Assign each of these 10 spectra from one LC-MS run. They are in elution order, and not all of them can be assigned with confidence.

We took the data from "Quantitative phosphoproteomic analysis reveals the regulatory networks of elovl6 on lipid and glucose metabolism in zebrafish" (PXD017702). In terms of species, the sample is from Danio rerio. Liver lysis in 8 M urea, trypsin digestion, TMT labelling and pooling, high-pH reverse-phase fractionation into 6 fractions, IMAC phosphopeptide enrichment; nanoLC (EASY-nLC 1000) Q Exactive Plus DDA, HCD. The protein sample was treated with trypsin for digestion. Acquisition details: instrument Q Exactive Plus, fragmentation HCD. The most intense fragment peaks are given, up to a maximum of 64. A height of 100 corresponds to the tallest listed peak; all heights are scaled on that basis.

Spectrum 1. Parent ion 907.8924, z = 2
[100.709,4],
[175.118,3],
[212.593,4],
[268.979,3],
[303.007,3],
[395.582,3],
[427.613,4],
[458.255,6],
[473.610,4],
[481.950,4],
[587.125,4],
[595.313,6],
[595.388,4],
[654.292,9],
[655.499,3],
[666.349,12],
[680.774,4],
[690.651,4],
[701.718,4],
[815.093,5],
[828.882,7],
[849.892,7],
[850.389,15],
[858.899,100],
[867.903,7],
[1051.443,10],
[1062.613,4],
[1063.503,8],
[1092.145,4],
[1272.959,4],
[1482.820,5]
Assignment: [TMT6plex]-NNHAPQGDSHS[Phospho]GER
Probability: 50%
Other candidates: [TMT6plex]-NNHAPQGDS[Phospho]HSGER (confidence 40%)
Marked peaks, assuming the first: parent-H3PO4 2+ = 858.899, b4 = 666.349, y10-H3PO4 = 1051.443, y6-H3PO4 = 654.292, b8 = 1063.503, b3 = 595.313, b2 = 458.255, y1 = 175.118

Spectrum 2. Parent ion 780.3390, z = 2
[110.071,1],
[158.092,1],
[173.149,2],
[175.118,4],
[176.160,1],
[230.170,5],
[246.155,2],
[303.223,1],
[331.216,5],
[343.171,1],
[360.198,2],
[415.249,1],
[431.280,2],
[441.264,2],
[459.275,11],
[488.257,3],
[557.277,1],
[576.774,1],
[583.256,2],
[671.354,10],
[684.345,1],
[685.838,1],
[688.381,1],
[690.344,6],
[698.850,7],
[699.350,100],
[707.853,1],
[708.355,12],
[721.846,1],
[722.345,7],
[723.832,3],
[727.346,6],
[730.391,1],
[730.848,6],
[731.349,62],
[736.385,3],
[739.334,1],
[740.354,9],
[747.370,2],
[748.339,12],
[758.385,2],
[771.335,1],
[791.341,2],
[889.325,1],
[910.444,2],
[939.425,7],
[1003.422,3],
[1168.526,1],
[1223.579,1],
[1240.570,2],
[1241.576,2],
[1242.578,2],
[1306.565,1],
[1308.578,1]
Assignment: [TMT6plex]-TQPDSM[Oxidation]S[Phospho]QNAR
Probability: 98%
Other candidates: none
Marked peaks: parent-H3PO4 2+ = 731.349, parent-CH4SO 2+ = 748.339, b2 = 459.275, b4 = 671.354, intact tag = 230.170, b1 = 331.216, y1 = 175.118, y4 = 488.257, y9-H3PO4 = 1003.422, a2 = 431.280, y7-H3PO4 = 791.341, y2 = 246.155, b2-H2O = 441.264, y3 = 360.198, b5 = 758.385, y7 = 889.325, a5 = 730.391, parent-H2O 2+ = 771.335, y1-NH3 = 158.092, y3-NH3 = 343.171, a1 = 303.223, y5-H3PO4 = 557.277

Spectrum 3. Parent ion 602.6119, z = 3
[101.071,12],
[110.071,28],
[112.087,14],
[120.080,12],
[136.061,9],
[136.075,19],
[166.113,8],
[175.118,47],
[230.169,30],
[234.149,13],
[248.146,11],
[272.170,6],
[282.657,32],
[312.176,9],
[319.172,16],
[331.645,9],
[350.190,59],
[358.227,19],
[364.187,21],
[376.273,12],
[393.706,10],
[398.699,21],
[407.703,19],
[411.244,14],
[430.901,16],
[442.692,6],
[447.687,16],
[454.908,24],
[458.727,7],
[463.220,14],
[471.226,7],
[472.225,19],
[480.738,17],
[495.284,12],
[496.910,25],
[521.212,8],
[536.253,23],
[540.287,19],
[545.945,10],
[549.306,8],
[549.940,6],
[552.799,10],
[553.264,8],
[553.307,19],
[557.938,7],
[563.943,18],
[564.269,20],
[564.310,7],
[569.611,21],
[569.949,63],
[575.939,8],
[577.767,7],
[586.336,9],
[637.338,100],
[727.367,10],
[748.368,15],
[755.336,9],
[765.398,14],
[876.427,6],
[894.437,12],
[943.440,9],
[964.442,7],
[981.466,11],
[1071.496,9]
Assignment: [TMT6plex]-QHS[Phospho]YSEQPEVHR
Probability: 99%
Other candidates: none
Marked peaks: y5 = 637.338, parent-H3PO4 3+ = 569.949, y1 = 175.118, b3-H3PO4 2+ = 282.657, intact tag = 230.169, immonium H = 110.071, b7-H3PO4 2+ = 536.253, b4-H3PO4 2+ = 364.187, b5-H3PO4 2+ = 407.703, y4 = 540.287, b1 = 358.227, b6-H3PO4 2+ = 472.225, immonium Y = 136.075, b5-H2O 2+ = 447.687, y5 2+ = 319.172, y6-NH3 = 748.368, y6 = 765.398, y3 = 411.244, immonium R-NH3 = 112.087, y7 = 894.437, immonium Q = 101.071, b2 = 495.284, b2 2+ = 248.146, y8 = 981.466, b4-H3PO4 = 727.367, y2 = 312.176, b3 2+ = 331.645, b7-H3PO4 = 1071.496, b6-H3PO4 = 943.440, b6 2+ = 521.212, y8-NH3 = 964.442, b3-H3PO4 = 564.310, y7-H2O = 876.427

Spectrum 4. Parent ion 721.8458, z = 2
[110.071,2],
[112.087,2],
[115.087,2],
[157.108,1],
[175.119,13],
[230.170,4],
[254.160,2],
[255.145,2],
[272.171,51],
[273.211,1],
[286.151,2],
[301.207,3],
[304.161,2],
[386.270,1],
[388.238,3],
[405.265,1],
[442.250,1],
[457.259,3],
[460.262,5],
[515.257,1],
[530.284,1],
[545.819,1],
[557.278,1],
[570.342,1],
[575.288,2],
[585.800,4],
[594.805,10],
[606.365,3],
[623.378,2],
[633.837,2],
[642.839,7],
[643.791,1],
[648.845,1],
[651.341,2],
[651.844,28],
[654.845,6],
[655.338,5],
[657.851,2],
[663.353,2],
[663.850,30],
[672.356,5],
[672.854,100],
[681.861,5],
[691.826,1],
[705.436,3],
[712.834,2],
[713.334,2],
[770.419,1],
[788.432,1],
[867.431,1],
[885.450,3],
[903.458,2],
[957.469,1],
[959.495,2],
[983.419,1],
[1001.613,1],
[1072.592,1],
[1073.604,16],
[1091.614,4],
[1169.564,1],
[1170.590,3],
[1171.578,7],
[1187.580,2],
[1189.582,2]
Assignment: [TMT6plex]-ASS[Phospho]LAEDRER
Probability: 98%
Other candidates: none
Marked peaks: parent-H3PO4 2+ = 672.854, y1 = 175.119, y3 = 460.262, intact tag = 230.170, b9-H3PO4 2+ = 585.800, b7-H3PO4 = 885.450, b1 = 301.207, b2 = 388.238, b3-H3PO4 = 457.259, b9-H3PO4 = 1170.590, parent-NH3 2+ = 713.334, immonium R-NH3 = 112.087, y2 = 304.161, y2-H2O = 286.151, parent-H2O 2+ = 712.834, y4 = 575.288, y1-H2O = 157.108, b6-H3PO4 = 770.419, y3-H2O = 442.250, a1 = 273.211, y4-H2O = 557.278, y8-H3PO4 = 957.469, b7 = 983.419, b4-H3PO4 = 570.342

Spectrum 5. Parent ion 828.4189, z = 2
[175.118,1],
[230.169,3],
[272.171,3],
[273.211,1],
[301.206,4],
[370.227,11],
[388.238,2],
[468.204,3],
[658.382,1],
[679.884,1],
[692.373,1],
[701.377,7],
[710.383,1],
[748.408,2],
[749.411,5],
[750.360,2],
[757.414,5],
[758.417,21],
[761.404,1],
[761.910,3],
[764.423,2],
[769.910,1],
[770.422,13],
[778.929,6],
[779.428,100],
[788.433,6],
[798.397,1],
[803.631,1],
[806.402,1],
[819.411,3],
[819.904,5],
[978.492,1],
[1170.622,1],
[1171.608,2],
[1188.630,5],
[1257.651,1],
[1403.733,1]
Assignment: [TMT6plex]-AS[Phospho]PITSSSTSRPR
Probability: 90%
Other candidates: none
Marked peaks: parent-H3PO4 2+ = 779.428, b2-H3PO4 = 370.227, y11 = 1188.630, parent-NH3 2+ = 819.904, b1 = 301.206, intact tag = 230.169, b2 = 468.204, parent-H2O 2+ = 819.411, y2 = 272.171, y11-NH3 = 1171.608, a1 = 273.211, y11-H2O = 1170.622, y1 = 175.118, b12-H3PO4 2+ = 692.373, y9 = 978.492, y12-H3PO4 = 1257.651

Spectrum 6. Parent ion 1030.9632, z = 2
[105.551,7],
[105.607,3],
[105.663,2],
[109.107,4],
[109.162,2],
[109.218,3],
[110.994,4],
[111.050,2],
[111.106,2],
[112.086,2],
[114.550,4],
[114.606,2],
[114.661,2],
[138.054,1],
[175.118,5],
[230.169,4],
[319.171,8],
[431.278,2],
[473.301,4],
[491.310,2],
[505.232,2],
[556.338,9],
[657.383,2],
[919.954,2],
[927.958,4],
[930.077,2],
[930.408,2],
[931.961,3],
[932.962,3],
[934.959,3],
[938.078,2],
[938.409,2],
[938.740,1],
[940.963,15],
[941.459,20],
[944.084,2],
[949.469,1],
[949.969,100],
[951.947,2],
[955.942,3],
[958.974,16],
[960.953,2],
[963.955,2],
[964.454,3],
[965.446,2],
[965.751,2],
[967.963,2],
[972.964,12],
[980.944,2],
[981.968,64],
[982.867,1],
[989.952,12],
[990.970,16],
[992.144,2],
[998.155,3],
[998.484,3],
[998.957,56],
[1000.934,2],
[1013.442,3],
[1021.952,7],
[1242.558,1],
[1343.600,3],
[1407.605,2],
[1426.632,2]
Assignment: [TMT6plex]-SRT[Phospho]TSLSSSYSM[Oxidation]EGSR
Probability: 60%
Other candidates: [TMT6plex]-S[Phospho]RTTSLSSSYSM[Oxidation]EGSR (confidence 20%)
Marked peaks, assuming the first: parent-H3PO4 2+ = 981.968, parent-CH4SO 2+ = 998.957, b3-H3PO4 = 556.338, y3 = 319.171, parent-H2O 2+ = 1021.952, y1 = 175.118, intact tag = 230.169, b2 = 473.301, y13-CH4SO = 1343.600, y13 = 1407.605, b4-H3PO4 = 657.383, immonium R-NH3 = 112.086, y12-CH4SO = 1242.558

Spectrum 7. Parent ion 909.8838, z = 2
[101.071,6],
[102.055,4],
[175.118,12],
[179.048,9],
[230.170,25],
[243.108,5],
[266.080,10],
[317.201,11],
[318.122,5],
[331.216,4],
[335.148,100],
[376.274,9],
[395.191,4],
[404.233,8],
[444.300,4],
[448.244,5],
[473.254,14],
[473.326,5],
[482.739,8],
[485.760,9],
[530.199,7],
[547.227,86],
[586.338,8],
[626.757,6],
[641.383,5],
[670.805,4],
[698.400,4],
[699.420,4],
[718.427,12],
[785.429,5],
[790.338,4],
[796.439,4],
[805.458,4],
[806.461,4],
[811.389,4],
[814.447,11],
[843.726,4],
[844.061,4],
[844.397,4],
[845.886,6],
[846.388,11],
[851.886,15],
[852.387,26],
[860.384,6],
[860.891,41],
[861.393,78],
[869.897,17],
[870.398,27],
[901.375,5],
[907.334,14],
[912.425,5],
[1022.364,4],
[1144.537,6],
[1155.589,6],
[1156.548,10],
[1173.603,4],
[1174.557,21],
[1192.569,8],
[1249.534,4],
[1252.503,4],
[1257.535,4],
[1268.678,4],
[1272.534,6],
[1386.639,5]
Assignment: [TMT6plex]-SSS[Phospho]LIDMNDPDC[Carbamidomethyl]R
Probability: 98%
Other candidates: none
Marked peaks: y2 = 335.148, y4 = 547.227, parent-H3PO4 2+ 13C = 861.393, parent-H3PO4 2+ = 860.891, intact tag = 230.170, b9-H3PO4 = 1174.557, b3-H3PO4 = 473.254, y7 = 907.334, y1 = 175.118, b6-H3PO4 = 814.447, b1 = 317.201, b2 = 404.233, b4-H3PO4 = 586.338, y4-NH3 = 530.199, b9 = 1272.534, b11-H3PO4 = 1386.639, b6 = 912.425, y2-NH3 = 318.122, parent-NH3 2+ = 901.375, b5-H3PO4 = 699.420, y8 = 1022.364

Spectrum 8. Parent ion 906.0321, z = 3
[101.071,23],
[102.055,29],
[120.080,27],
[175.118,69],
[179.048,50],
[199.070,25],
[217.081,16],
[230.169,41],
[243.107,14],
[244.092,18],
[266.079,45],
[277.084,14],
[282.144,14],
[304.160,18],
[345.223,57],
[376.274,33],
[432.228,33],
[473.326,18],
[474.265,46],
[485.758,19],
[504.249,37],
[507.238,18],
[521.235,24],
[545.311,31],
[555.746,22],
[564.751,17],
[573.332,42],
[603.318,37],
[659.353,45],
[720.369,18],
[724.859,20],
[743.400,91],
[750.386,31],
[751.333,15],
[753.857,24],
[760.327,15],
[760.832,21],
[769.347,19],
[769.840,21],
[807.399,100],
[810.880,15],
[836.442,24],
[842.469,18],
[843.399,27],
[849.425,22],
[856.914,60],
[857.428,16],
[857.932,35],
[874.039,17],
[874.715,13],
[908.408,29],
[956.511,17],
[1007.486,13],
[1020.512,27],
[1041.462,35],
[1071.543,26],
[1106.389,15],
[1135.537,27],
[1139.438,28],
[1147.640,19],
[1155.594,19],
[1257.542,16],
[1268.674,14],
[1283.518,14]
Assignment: [TMT6plex]-SDLNS[Phospho]DS[Phospho]ESEQDNVSM[Oxidation]VEGLR
Probability: 75%
Other candidates: [TMT6plex]-SDLNS[Phospho]DSES[Phospho]EQDNVSM[Oxidation]VEGLR (confidence 20%)
Marked peaks, assuming the first: y7 = 807.399, y7-CH4SO = 743.400, y1 = 175.118, y3 = 345.223, y4 = 474.265, b4 = 659.353, y5 = 573.332, intact tag = 230.169, b2 = 432.228, b3 = 545.311, immonium E = 102.055, b8-H3PO4 = 1139.438, y9 = 1020.512, y10 = 1135.537, b6-H3PO4 = 843.399, y10-CH4SO = 1071.543, immonium Q = 101.071, y6 = 720.369, y8-CH4SO = 842.469, y9-CH4SO = 956.511

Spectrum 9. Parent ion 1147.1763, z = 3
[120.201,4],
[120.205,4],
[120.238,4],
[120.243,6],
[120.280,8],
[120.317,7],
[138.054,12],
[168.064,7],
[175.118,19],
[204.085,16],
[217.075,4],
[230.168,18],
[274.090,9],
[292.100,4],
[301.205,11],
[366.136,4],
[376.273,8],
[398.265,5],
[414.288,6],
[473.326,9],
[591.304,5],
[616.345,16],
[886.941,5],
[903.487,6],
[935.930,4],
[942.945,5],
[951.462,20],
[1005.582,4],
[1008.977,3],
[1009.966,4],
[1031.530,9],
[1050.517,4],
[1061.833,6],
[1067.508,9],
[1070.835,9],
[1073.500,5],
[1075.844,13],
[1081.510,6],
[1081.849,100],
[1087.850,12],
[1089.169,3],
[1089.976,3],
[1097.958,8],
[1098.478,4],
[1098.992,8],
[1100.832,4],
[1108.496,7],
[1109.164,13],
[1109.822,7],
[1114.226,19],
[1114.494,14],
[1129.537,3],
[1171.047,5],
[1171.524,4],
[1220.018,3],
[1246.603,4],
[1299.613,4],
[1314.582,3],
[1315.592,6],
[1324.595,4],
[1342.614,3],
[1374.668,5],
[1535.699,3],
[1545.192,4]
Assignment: [TMT6plex]-ALSDTSVGS[Phospho]S[Phospho]EDERQNQNTPTLESVTER
Probability: 85%
Other candidates: none
Marked peaks: y16 2+ = 951.462, y1 = 175.118, intact tag = 230.168, b4 = 616.345, b1 = 301.205, y9 = 1031.530, a3 = 473.326, b2 = 414.288, b7 = 903.487, y5 = 591.304, y15 2+ = 886.941, y18 2+ = 1073.500, y12 = 1374.668, y16-NH3 2+ = 942.945, y17 2+ = 1008.977, y21-H3PO4 2+ = 1220.018

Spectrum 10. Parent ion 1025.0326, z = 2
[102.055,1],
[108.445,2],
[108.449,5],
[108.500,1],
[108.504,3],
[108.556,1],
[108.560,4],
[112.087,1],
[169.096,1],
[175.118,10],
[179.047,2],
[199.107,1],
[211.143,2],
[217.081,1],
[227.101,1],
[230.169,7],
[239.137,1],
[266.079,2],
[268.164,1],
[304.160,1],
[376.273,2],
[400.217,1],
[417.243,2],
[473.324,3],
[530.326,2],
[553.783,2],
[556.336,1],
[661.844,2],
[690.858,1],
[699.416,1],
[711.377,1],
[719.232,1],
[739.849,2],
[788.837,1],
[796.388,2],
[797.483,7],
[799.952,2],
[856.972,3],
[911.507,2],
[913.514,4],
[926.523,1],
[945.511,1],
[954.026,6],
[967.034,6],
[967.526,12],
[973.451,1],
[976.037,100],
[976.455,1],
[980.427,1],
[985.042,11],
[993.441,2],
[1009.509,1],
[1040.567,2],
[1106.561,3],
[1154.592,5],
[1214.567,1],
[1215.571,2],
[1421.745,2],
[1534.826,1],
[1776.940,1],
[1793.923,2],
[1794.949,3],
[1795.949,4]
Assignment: [Acetyl]-T[Phospho]LNSNK[TMT6plex]NEPAVILER
Probability: 99%
Other candidates: none
Marked peaks: parent-H3PO4 2+ = 976.037, y1 = 175.118, intact tag = 230.169, y7 = 797.483, b8-H3PO4 = 1154.592, y14 2+ = 913.514, y13 2+ = 856.972, y4 = 530.326, y9 = 1040.567, y12 2+ = 799.952, y3 = 417.243, b11-H3PO4 = 1421.745, b10-H3PO4 2+ = 661.844, b6-H3PO4 = 911.507, int(EP) = 227.101, y10 2+ = 699.416, y3-NH3 = 400.217, int(PA) = 169.096, y2 = 304.160, y8 = 926.523, immonium E = 102.055, int(PAV) = 268.164, immonium R-NH3 = 112.087, b11-H3PO4 2+ = 711.377, int(EP-CO) = 199.107, b12-H3PO4 = 1534.826, b2-H3PO4 = 239.137